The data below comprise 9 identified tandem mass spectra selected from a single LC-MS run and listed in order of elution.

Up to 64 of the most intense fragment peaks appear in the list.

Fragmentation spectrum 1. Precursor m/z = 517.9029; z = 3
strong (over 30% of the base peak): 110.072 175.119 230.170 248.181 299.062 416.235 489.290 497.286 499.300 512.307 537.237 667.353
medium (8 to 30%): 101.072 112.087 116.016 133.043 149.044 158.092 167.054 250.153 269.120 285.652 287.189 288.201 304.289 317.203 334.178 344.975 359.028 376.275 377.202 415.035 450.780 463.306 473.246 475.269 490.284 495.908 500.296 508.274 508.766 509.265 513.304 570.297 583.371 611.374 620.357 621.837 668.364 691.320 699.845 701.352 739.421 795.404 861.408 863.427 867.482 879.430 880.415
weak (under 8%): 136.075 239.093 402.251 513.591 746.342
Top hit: [TMT6plex]-M[Oxidation]C[Carbamidomethyl]PGC[Carbamidomethyl]SDPVQR (prob. 99%)
Annotation:
| m/z | ion |
|---|---|
| 175.119 | y1 |
| 499.300 | y4 |
| 230.170 | intact tag |
| 537.237 | b2 |
| 133.043 | imm. C(cam) |
| 101.072 | imm. Q |
| 691.320 | b4 |
| 701.352 | y6 |
| 112.087 | imm. R-NH3 |
| 158.092 | y1-NH3 |
| 377.202 | b1 |
| 250.153 | y4^2+ |
| 402.251 | y3 |

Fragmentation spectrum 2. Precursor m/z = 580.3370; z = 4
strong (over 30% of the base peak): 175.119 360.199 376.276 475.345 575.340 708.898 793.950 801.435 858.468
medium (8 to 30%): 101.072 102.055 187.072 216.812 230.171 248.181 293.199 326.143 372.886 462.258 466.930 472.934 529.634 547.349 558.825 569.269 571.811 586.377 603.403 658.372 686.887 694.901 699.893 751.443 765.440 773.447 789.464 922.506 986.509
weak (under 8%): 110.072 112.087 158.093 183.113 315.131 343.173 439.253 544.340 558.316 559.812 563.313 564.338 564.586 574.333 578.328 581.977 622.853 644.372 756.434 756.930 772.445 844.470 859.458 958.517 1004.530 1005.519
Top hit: [TMT6plex]-RK[TMT6plex]EEDQATLGEQVK[TMT6plex] (prob. 99%)
Annotation:
| m/z | ion |
|---|---|
| 376.276 | y1 |
| 475.345 | y2 |
| 858.468 | b11^2+ |
| 708.898 | b8^2+ |
| 793.950 | b10^2+ |
| 699.893 | b8-H2O^2+ |
| 558.825 | b5^2+ |
| 603.403 | y3 |
| 586.377 | y3-NH3 |
| 230.171 | intact tag |
| 101.072 | imm. Q |
| 765.440 | b9^2+ |
| 789.464 | y5 |
| 658.372 | b7^2+ |
| 529.634 | b10^3+ |
| 472.934 | b8^3+ |
| 773.447 | p^3+ |
| 102.055 | imm. E |
| 187.072 | internal GE |
| 922.506 | b12^2+ |
| 372.886 | b5^3+ |
| 439.253 | b7^3+ |
| 772.445 | y5-NH3 |
| 622.853 | b6^2+ |
| 112.087 | imm. R-NH3 |
| 958.517 | y13-NH3^2+ |
| 756.930 | b9-NH3^2+ |
| 756.434 | b9-H2O^2+ |
| 315.131 | internal DQA |

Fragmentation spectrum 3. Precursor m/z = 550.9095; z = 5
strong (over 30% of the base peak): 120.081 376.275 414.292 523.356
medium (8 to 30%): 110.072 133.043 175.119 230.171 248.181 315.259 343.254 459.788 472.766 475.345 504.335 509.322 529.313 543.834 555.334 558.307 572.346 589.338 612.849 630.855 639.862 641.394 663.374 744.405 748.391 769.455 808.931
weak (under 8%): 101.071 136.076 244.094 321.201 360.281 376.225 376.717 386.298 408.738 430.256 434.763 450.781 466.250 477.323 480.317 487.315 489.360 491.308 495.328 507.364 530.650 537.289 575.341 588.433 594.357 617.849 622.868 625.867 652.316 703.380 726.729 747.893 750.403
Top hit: [TMT6plex]-K[TMT6plex]TETVC[Carbamidomethyl]TFTDGALVQHQK[TMT6plex] (prob. 99%)
Annotation:
| m/z | ion |
|---|---|
| 376.275 | y1 |
| 120.081 | imm. F |
| 110.072 | imm. H |
| 509.322 | b5^2+ |
| 639.862 | b7^2+ |
| 230.171 | intact tag |
| 459.788 | b4^2+ |
| 589.338 | b6^2+ |
| 663.374 | y10^2+ |
| 630.855 | b7-H2O^2+ |
| 641.394 | y3 |
| 555.334 | y8^2+ |
| 612.849 | y9^2+ |
| 504.335 | y2 |
| 769.455 | y4 |
| 133.043 | imm. C(cam) |
| 491.308 | y6^2+ |
| 101.071 | imm. Q |
| 321.201 | y3^2+ |
| 434.763 | y5^2+ |
| 244.094 | internal DGA |
| 376.717 | y4-NH3^2+ |
| 450.781 | b4-H2O^2+ |

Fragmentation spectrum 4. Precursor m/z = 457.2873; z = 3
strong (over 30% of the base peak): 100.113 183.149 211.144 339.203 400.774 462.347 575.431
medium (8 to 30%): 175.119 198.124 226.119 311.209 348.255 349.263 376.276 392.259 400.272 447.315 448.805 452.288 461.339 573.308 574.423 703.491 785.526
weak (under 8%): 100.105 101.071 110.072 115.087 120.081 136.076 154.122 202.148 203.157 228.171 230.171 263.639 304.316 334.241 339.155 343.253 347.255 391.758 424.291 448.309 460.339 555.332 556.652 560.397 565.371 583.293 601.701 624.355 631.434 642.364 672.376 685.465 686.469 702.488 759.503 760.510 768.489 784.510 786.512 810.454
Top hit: [TMT6plex]-LPDSPALAK[TMT6plex] (prob. 90%)
Annotation:
| m/z | ion |
|---|---|
| 447.315 | y2 |
| 376.276 | y1 |
| 642.364 | b4 |
| 230.171 | intact tag |
| 343.253 | b1 |
| 560.397 | y3 |
| 810.454 | b6 |
| 555.332 | b3 |
| 631.434 | y4 |
| 624.355 | b4-H2O |

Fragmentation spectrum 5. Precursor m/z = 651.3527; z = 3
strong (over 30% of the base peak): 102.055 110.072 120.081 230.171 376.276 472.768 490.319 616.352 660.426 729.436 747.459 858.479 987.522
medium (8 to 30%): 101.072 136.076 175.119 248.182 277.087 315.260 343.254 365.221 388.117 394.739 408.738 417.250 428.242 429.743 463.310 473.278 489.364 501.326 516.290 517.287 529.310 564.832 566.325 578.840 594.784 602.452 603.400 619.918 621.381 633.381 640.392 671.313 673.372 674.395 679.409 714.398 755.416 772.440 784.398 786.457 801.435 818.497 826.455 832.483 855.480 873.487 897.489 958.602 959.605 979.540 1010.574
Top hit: [TMT6plex]-SAIDLEEM[Oxidation]ASGLNK[TMT6plex] (prob. 99%)
Annotation:
| m/z | ion |
|---|---|
| 376.276 | y1 |
| 230.171 | intact tag |
| 616.352 | b4 |
| 490.319 | y2 |
| 660.426 | y4 |
| 729.436 | b5 |
| 858.479 | b6 |
| 747.459 | y5 |
| 102.055 | imm. E |
| 987.522 | b7 |
| 818.497 | y6 |
| 603.400 | y3 |
| 501.326 | b3 |

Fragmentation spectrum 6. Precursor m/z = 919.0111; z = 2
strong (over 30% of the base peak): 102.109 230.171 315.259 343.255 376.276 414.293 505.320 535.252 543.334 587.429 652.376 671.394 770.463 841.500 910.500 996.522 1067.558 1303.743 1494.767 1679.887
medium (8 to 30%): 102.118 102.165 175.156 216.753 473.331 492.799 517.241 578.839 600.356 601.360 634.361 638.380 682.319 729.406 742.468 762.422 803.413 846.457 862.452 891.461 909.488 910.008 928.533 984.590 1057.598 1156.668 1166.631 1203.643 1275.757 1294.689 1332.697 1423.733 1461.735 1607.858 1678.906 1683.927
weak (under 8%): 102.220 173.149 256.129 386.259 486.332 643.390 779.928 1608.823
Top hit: [TMT6plex]-IAEQVASFQEEK[TMT6plex] (prob. 99%)
Annotation:
| m/z | ion |
|---|---|
| 230.171 | intact tag |
| 343.255 | b1 |
| 910.500 | p-NH3^2+ |
| 376.276 | y1 |
| 543.334 | b3 |
| 1067.558 | y7 |
| 671.394 | b4 |
| 770.463 | b5 |
| 996.522 | y6 |
| 1494.767 | y11 |
| 841.500 | b6 |
| 414.293 | b2 |
| 315.259 | a1 |
| 505.320 | y2 |
| 634.361 | y3 |
| 910.008 | p-H2O^2+ |
| 1166.631 | y8 |
| 909.488 | y5 |
| 1294.689 | y9 |
| 762.422 | y4 |
| 928.533 | b7 |
| 1423.733 | y10 |
| 1461.735 | b11 |
| 1332.697 | b10 |
| 742.468 | a5 |
| 1057.598 | b8-H2O |

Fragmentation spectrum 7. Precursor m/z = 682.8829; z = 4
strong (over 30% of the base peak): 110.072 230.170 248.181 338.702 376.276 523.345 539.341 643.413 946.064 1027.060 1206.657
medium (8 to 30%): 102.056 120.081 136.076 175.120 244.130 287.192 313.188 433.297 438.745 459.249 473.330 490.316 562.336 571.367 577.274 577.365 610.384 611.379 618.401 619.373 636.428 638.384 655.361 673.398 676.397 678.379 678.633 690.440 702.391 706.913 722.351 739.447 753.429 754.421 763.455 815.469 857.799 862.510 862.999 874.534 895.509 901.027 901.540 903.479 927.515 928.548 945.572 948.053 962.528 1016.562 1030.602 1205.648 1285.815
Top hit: [TMT6plex]-TLEELLK[TMT6plex]PPEDEAEHYK[TMT6plex] (prob. 99%)
Annotation:
| m/z | ion |
|---|---|
| 376.276 | y1 |
| 230.170 | intact tag |
| 110.072 | imm. H |
| 643.413 | b7^2+ |
| 539.341 | y2 |
| 338.702 | y3^2+ |
| 1027.060 | b14^2+ |
| 676.397 | y3 |
| 722.351 | y10^2+ |
| 862.510 | b11^2+ |
| 678.379 | p-H2O^4+ |
| 136.076 | imm. Y |
| 962.528 | b13^2+ |
| 815.469 | b5 |
| 702.391 | b4 |
| 678.633 | p-NH3^4+ |
| 102.056 | imm. E |
| 438.745 | y5^2+ |
| 928.548 | b6 |
| 1285.815 | b7 |

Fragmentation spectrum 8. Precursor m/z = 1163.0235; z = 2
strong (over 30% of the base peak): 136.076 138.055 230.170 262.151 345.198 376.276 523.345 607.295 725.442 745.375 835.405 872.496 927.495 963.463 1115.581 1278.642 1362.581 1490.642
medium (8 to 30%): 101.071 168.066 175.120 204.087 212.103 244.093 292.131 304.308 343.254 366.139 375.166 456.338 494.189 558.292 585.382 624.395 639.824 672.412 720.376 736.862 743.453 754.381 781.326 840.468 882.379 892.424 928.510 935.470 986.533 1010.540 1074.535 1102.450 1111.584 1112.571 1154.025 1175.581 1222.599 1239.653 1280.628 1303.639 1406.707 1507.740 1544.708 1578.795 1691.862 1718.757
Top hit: [TMT6plex]-DFDLDGAPYGYTPFC[Carbamidomethyl]DSR (prob. 99%)
Annotation:
| m/z | ion |
|---|---|
| 835.405 | b5 |
| 262.151 | y2 |
| 607.295 | b3 |
| 963.463 | b7 |
| 136.076 | imm. Y |
| 1490.642 | y13 |
| 1362.581 | y11 |
| 230.170 | intact tag |
| 345.198 | b1 |
| 781.326 | y6 |
| 892.424 | b6 |
| 935.470 | a7 |
| 244.093 | internal DGA |
| 1154.025 | p-H2O^2+ |
| 720.376 | b4 |
| 1544.708 | b12 |
| 1102.450 | y9 |
| 175.120 | y1 |
| 1718.757 | y15 |
| 882.379 | y7 |

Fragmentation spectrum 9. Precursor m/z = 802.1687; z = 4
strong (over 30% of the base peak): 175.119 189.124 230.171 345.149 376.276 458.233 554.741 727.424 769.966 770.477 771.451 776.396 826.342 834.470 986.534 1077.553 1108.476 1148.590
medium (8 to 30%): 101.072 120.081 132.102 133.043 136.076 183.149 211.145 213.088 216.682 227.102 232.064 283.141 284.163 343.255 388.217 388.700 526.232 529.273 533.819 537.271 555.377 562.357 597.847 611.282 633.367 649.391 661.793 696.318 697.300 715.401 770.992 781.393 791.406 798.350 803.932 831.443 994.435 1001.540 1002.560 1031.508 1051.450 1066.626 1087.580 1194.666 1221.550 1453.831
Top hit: [TMT6plex]-FC[Carbamidomethyl]C[Carbamidomethyl]EPAGGLTSLTEPPK[TMT6plex]GPGFGVQAGL (prob. 90%)
Annotation:
| m/z | ion |
|---|---|
| 727.424 | y13^2+ |
| 826.342 | b4 |
| 1108.476 | b8 |
| 230.171 | intact tag |
| 189.124 | y2 |
| 994.435 | b6 |
| 132.102 | y1 |
| 1221.550 | b9 |
| 120.081 | imm. F |
| 133.043 | imm. C(cam) |
| 537.271 | b2 |
| 1051.450 | b7 |
| 101.072 | imm. Q |
| 697.300 | b3 |
| 388.217 | y4 |
| 1453.831 | y13 |
| 798.350 | a4 |
| 283.141 | internal PAGG |

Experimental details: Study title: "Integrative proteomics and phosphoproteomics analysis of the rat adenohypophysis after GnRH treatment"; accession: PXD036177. This one is from Rattus norvegicus. The sample: material: adenohypophysis; multiplexed conditions: negative control and GnRH (gonadorelin) treated. Cleavage enzyme: trypsin. The measurements used Q Exactive HF as the mass spectrometer and HCD for fragmentation.